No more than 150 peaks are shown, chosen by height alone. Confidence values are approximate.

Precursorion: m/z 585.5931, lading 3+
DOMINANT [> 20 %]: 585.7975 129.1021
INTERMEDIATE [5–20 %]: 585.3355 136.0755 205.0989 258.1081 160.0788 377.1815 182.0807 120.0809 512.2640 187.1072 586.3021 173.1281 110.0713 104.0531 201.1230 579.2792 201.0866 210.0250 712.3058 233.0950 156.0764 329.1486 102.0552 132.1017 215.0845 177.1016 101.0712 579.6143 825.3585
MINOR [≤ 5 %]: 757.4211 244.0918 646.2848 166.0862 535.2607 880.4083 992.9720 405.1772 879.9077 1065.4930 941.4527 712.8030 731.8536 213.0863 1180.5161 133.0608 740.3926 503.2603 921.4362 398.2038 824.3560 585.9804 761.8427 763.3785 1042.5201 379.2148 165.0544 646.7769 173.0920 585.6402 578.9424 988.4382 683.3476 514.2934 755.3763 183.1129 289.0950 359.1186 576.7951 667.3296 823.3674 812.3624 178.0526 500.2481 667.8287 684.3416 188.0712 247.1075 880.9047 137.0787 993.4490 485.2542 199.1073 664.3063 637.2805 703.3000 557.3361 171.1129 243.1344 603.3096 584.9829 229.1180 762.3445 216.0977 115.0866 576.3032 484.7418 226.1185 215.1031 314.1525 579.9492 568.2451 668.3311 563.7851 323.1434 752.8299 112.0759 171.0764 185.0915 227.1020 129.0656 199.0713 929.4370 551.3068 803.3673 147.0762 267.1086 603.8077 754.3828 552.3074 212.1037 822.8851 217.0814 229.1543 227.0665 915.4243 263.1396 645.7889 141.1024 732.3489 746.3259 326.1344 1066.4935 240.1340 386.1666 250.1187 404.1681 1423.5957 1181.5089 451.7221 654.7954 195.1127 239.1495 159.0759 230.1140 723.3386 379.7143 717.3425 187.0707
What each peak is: y1 +L 132.1017, y3 +HE 398.2038, y4 +H 535.2607, y5 +E 664.3063, y6 +V 763.3785, y8 +GT 921.4362, y10 +GS 1065.4930, y11 +D 1180.5161, y12²⁺ +Q 654.7954, y13 +D 1423.5957, y13²⁺ 712.3058, y14²⁺ +V 761.8427, y15²⁺ +T 812.3624, b2 +MT 233.0950, y2-H2O 243.1344, y5-H2O 646.2848, y12-H2O²⁺ 645.7889, y13-H2O²⁺ 703.3000, y14-H2O²⁺ 752.8299, y15-H2O²⁺ 803.3673, b2-H2O 215.0845, b3-H2O 314.1525, a2 205.0989, int DQD 359.1186, int EHH 404.1681, imm. Q 101.0712, imm. E 102.0552, imm. M 104.0531, imm. H 110.0713, y13²⁺ iso1 712.8030, y14²⁺ iso1 762.3445, y10 iso1 1066.4935
Candidate peptides:
1. MTVDQDGSGTVEHHEL (0.99)
Explained intensity: 19% | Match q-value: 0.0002 | Protein: Grancalcin (GCA, P28676) | Organism: Homo sapiens | Neutral mass: 1753.757 Da

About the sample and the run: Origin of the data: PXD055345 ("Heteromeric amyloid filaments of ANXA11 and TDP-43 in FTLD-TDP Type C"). Species sampled: Homo sapiens. Conditions of this sample: material: prefrontal cortex, sarkosyl-insoluble filament extract; clinical group: FTLD-TDP type C; extract: sarkosyl-insoluble, chymotrypsin digest; fraction: 1. Enzyme: chymotrypsin. Recorded with HCD fragmentation (instrument: Q Exactive Plus).